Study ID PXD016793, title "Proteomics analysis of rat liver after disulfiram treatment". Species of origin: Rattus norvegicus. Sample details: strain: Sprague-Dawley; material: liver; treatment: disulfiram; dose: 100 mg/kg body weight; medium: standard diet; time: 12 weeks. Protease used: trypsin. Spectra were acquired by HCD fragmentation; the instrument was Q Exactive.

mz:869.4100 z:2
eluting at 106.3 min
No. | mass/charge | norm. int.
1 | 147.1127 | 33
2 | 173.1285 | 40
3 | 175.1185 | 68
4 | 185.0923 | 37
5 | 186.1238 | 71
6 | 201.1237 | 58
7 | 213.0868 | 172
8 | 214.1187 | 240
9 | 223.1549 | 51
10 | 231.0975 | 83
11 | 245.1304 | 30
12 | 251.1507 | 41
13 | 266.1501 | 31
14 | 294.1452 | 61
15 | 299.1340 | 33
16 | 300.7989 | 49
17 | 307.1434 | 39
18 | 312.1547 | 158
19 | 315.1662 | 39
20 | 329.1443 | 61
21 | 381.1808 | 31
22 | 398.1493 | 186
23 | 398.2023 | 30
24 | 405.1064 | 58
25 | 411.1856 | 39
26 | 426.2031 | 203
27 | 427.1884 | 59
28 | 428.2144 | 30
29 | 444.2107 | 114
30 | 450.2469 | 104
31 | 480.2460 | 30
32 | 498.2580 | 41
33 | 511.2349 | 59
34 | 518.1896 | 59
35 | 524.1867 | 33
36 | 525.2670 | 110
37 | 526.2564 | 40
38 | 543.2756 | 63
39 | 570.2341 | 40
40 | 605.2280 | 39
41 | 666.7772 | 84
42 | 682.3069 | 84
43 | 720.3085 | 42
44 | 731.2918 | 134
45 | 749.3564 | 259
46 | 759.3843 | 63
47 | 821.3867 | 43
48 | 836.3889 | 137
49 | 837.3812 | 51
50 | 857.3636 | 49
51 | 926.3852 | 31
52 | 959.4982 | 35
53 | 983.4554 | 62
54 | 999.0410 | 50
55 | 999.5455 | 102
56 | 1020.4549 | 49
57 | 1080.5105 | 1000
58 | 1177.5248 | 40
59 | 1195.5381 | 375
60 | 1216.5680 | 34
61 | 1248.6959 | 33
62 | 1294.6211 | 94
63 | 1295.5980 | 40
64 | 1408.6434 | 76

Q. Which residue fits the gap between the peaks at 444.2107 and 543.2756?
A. Delta = 99.0649; match: valine (V) (residue mass 99.0684).

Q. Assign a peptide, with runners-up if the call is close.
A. ETVNVDPFSPSDQFR
Chance of being right: 99%

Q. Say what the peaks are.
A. 173.1285 -> int TV-CO; 175.1185 -> y1; 185.0923 -> int SP; 186.1238 -> int VN-CO; 201.1237 -> int TV; 213.0868 -> b2-H2O; 214.1187 -> int VN; 231.0975 -> b2; 245.1304 -> int PF; 312.1547 -> b3-H2O; 315.1662 -> int TVN; 329.1443 -> int NVD; 426.2031 -> b4-H2O; 427.1884 -> b4-NH3; 428.2144 -> int VNVD; 444.2107 -> b4; 450.2469 -> y3; 525.2670 -> b5-H2O; 526.2564 -> b5-NH3; 543.2756 -> b5; 749.3564 -> y6; 836.3889 -> y7; 983.4554 -> y8; 1080.5105 -> y9; 1177.5248 -> y10-H2O; 1195.5381 -> y10; 1294.6211 -> y11; 1408.6434 -> y12